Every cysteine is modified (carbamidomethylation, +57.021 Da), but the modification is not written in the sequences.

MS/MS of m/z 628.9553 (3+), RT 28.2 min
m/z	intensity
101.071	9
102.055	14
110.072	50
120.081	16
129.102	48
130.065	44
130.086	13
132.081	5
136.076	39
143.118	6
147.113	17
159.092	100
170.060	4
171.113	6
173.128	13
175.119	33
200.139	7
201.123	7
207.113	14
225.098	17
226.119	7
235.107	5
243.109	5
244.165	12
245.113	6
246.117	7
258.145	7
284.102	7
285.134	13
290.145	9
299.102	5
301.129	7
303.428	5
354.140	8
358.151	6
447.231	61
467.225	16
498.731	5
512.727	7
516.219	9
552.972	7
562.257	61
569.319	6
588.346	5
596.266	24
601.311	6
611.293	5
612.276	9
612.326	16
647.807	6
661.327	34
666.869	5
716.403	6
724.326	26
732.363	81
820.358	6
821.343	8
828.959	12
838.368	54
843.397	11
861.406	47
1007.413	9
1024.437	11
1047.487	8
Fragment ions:
101.071: immonium Q
102.055: immonium E
110.072: immonium H
143.118: internal AV-CO
159.092: immonium W
171.113: internal AV
175.119: y1
225.098: b2
243.109: internal QN
301.129: internal NW
354.140: b3
447.231: y4
467.225: b4
512.727: b8++
562.257: y5
596.266: b5
661.327: y6
724.326: b6
732.363: y7
820.358: b7-H2O
821.343: b7-NH3
838.368: b7
843.397: y8-H2O
861.406: y8
1007.413: b8-NH3
1047.487: y9
Rank 1: HSELEQNWEAVDGSQR
P(correct): 0.99
Competing matches: none
Calculated monoisotopic mass: 1883.8398 Da
Precursor mass error: +2.3 ppm
Cleavages seen: 12 of 15
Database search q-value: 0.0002
Residues the ladder does not order: H1-S2, G13-Q15

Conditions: Peptides were produced with trypsin as the protease. The instrument in this experiment was Q Exactive HF-X.